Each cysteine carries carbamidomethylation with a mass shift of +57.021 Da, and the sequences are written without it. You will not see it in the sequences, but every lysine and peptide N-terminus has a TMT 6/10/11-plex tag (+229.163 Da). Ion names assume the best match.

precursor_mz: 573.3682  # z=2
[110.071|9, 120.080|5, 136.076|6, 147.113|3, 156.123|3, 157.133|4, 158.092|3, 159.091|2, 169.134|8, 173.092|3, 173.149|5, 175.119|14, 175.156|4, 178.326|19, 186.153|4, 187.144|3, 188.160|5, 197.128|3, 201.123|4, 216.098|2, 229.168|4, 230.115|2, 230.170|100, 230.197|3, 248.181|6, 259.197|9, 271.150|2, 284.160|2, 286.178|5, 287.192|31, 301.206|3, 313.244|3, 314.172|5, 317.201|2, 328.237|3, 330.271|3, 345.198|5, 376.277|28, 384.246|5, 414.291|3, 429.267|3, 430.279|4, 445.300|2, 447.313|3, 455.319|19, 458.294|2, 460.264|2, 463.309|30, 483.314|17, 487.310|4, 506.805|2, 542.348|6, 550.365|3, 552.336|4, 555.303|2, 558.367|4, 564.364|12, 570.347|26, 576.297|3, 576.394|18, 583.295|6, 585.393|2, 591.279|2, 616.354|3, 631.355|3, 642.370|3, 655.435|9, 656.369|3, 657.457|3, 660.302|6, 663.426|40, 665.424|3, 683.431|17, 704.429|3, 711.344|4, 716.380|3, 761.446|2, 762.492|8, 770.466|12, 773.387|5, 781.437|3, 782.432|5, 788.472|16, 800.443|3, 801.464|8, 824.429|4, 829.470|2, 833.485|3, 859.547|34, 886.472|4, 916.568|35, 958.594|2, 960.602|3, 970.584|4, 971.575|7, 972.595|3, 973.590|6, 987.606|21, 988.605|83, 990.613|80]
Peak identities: {"y1": 376.277, "y2": 463.309, "y3": 576.394, "y4": 663.426, "y5": 762.492, "y6": 859.547, "y6^2": 430.279, "b1": 287.192, "b2": 384.246, "b3": 483.314, "b4": 570.347, "b5": 683.431, "b6": 770.466, "y2-18": 445.300, "b4-18": 552.336, "b5-18": 665.424, "a1": 259.197, "a3": 455.319, "a4": 542.348, "a5": 655.435, "parent-18^2": 564.364, "PVS internal": 284.160, "whole tag": 230.170}
Proposed peptide: GPVSLSK (confidence 99%)
PTMs: only the fixed ones; Calculated monoisotopic mass: 1144.7222 Da; Error: -0.3 ppm; Bond coverage: 6 of 6; Protein: Transcription factor AP-2-alpha (TFAP2A, P05549); Neutral mass: 1144.722 Da; Order not fixed by the main ion series: none

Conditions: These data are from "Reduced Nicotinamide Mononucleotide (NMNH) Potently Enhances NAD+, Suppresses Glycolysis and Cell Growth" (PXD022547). Source species: Homo sapiens. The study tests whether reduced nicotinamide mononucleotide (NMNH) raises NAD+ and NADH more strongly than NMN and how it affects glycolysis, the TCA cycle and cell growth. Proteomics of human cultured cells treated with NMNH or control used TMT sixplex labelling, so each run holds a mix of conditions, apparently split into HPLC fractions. Sample conditions: material: cultured cells. The digestion used trypsin. The fragmentation method was HCD, and the measurements were made on Orbitrap Fusion Lumos.